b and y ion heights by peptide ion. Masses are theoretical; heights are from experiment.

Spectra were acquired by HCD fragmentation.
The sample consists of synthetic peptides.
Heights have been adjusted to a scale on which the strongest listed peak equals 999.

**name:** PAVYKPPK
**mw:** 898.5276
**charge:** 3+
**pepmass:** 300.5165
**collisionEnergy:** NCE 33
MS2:
169.10   999 (b2),
244.17   949 (y2),
341.22   849 (y3),
268.17   380 (b3),
147.11   270 (y1),
171.11   130 (y3^2),
469.31   40 (y4),
632.38   40 (y5),
328.69   20 (b6^2),
431.23   20 (b4),
559.32   20 (b5)

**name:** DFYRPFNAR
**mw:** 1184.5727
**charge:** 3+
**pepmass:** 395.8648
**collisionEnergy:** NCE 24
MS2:
462.25   999 (y7^2),
380.71   100 (y6^2),
604.32   80 (y5),
535.78   60 (y8^2),
360.20   30 (y3),
175.12   20 (y1),
263.10   20 (b2),
302.66   20 (y5^2),
246.16   10 (y2),
507.27   10 (y4)

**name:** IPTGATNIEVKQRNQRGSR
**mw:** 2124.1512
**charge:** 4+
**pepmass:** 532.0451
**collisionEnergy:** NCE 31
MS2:
639.01   999 (y17^3),
605.33   599 (y16^3),
671.36   470 (y18^3),
562.64   90 (y14^3),
586.32   60 (y15^3),
211.14   50 (b2),
410.24   30 (y10^3),
528.96   20 (y13^3),
614.85   20 (y10^2),
679.37   20 (y11^2),
907.49   20 (y16^2),
958.01   20 (y17^2),
175.12   10 (y1),
792.94   10 (y13^2)

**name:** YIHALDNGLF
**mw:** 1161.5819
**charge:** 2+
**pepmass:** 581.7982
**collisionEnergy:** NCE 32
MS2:
884.43   999 (b8),
166.09   759 (y1),
414.21   240 (b3),
485.25   220 (b4),
713.36   140 (b6),
997.51   140 (b9),
598.33   110 (b5),
279.17   40 (y2),
827.40   40 (b7)

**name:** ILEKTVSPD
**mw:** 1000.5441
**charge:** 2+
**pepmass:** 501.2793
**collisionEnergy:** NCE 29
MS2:
231.10   999 (y2),
775.38   749 (y7),
771.46   350 (b7),
888.47   350 (y8),
227.18   300 (b2),
318.13   200 (y3),
646.34   150 (y6),
444.74   100 (y8^2),
684.43   50 (b6)

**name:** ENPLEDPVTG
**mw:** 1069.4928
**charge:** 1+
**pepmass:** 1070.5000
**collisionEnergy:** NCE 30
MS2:
373.21   999 (y4),
244.09   589 (b2),
827.41   579 (y8),
454.23   410 (b4),
341.15   340 (b3),
488.24   260 (y5),
583.27   240 (b5),
698.30   170 (b6),
177.09   120 (y2),
894.42   120 (b8),
995.47   70 (b9),
795.35   60 (b7),
276.16   50 (y3)

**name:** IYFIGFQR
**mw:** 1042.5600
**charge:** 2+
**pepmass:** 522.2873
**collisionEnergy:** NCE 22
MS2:
767.42   999 (y6),
277.15   500 (b2),
507.27   470 (y4),
620.35   300 (y5),
424.22   280 (b3),
930.48   140 (y7),
384.21   100 (y6^2),
450.25   50 (y3),
465.75   50 (y7^2),
537.31   50 (b4),
303.18   20 (y2),
594.33   20 (b5)

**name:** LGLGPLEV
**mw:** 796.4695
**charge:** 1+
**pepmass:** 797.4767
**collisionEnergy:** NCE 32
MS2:
457.27   999 (y4),
514.29   500 (y5),
438.27   260 (b5),
680.40   240 (b7),
551.36   230 (b6),
247.13   180 (y2),
627.37   180 (y6),
341.22   110 (b4),
684.39   110 (y7),
360.21   70 (y3),
284.20   60 (b3),
171.11   40 (b2)

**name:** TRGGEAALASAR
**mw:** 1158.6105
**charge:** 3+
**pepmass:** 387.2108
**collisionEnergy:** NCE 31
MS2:
404.23   999 (y4),
643.32   699 (b7),
572.28   509 (b6),
517.31   420 (y5),
333.19   390 (y3),
501.24   300 (b5),
175.12   210 (y1),
588.35   70 (y6),
756.40   70 (b8),
158.09   60 (b3^2),
246.16   60 (y2),
259.16   30 (y5^2),
286.64   30 (b6^2),
372.20   30 (b4),
258.16   20 (b2),
251.12   10 (b5^2),
315.18   10 (b3),
322.16   10 (b7^2)